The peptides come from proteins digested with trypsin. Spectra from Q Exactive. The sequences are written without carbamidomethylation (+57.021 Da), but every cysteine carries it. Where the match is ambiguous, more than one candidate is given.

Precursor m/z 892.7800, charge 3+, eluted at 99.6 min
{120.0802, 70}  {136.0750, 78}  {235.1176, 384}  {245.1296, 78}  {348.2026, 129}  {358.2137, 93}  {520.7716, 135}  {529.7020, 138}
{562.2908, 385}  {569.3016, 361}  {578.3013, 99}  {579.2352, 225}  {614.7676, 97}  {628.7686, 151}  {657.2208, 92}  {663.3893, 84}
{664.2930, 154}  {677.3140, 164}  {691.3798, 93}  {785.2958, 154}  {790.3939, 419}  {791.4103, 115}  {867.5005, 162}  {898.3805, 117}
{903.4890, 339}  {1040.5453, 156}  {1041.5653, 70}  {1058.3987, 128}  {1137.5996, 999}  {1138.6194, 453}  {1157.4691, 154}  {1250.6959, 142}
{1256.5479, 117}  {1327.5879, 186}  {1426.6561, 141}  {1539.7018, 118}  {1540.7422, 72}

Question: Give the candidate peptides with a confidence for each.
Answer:
1. TCEEHQLCVVAVLPHILDTGATGR [secure]

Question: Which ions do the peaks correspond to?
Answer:
235.1176: internal PH
348.2026: internal LPH
520.7716: y10++
529.7020: b8++
562.2908: y6
569.3016: y11++
579.2352: b9++
628.7686: b10++
657.2208: b5
664.2930: b11++
677.3140: y7
785.2958: b6
790.3939: y8
898.3805: b7
903.4890: y9
1040.5453: y10
1058.3987: b8
1137.5996: y11
1157.4691: b9
1250.6959: y12
1256.5479: b10
1327.5879: b11
1426.6561: b12
1539.7018: b13